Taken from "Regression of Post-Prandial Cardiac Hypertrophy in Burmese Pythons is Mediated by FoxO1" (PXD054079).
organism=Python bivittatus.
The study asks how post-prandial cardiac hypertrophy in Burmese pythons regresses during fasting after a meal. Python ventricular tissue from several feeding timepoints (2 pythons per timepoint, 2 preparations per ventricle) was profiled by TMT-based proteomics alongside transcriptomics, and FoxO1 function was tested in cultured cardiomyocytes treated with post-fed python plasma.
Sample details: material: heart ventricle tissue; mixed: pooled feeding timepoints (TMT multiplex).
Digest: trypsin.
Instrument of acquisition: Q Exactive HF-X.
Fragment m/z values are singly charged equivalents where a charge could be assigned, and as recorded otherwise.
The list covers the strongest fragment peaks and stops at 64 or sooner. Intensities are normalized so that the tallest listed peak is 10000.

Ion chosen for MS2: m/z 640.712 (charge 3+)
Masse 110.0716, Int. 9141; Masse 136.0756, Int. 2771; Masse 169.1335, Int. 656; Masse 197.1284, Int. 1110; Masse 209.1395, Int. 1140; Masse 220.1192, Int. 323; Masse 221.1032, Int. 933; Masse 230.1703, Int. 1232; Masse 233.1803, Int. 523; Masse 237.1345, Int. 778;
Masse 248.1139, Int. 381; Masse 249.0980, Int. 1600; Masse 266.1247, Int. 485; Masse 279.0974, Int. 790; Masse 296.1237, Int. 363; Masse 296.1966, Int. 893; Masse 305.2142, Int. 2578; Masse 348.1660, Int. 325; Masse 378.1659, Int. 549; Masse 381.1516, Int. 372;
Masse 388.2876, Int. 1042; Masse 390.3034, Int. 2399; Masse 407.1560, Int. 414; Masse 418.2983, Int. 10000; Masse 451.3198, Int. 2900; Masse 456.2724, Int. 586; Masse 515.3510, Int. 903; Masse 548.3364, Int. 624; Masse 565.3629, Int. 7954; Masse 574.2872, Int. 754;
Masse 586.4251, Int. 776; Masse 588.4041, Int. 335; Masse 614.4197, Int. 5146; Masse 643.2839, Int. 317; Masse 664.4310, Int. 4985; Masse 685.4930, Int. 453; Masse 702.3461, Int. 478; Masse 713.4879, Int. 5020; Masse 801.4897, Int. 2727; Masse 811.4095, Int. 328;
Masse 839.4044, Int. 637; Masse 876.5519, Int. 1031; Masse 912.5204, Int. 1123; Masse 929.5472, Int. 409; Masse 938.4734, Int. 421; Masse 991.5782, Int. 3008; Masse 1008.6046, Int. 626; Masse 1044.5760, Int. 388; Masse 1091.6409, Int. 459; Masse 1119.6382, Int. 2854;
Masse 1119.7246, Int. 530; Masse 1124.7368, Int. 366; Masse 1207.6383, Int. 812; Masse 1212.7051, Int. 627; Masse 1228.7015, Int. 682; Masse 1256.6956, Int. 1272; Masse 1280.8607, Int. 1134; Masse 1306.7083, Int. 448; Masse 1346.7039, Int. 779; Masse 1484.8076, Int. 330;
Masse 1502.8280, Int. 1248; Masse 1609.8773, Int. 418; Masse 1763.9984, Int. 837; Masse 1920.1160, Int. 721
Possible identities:
- [+304.2071]-LPVVYDQHVNK[+304.2071] 99%
Modifications: a TMTpro tag on the N-terminus and a TMTpro tag on K11
Theoretical neutral mass: 1919.1126 Da
Stretches of unproven order: none
Fragment annotation: 451.32 -> y1; 565.36 -> y2; 664.43 -> y3; 801.49 -> y4; 929.55 -> y5; 1044.58 -> y6; 1207.64 -> y7; 1306.71 -> y8; 1502.83 -> y10; 418.30 -> b1; 515.35 -> b2; 614.42 -> b3; 713.49 -> b4; 876.55 -> b5; 991.58 -> b6; 1119.64 -> b7; 1256.70 -> b8; 548.34 -> y2-NH3; 912.52 -> y5-NH3; 1484.81 -> y10-H2O; 390.30 -> a1; 586.43 -> a3; 685.49 -> a4; 1091.64 -> a7; 1228.70 -> a8; 1920.12 -> precursor; 169.13 -> internal-PV-CO; 197.13 -> internal-PV; 209.14 -> internal-HV-CO; 237.13 -> internal-HV; 266.12 -> internal-QH; 279.10 -> internal-YD; 296.20 -> internal-PVV; 378.17 -> internal-VYD; 381.15 -> internal-DQH; 407.16 -> internal-YDQ; 574.29 -> internal-PVVYD; 702.35 -> internal-PVVYDQ; 110.07 -> Imm-H; 136.08 -> Imm-Y; 305.21 -> intact tag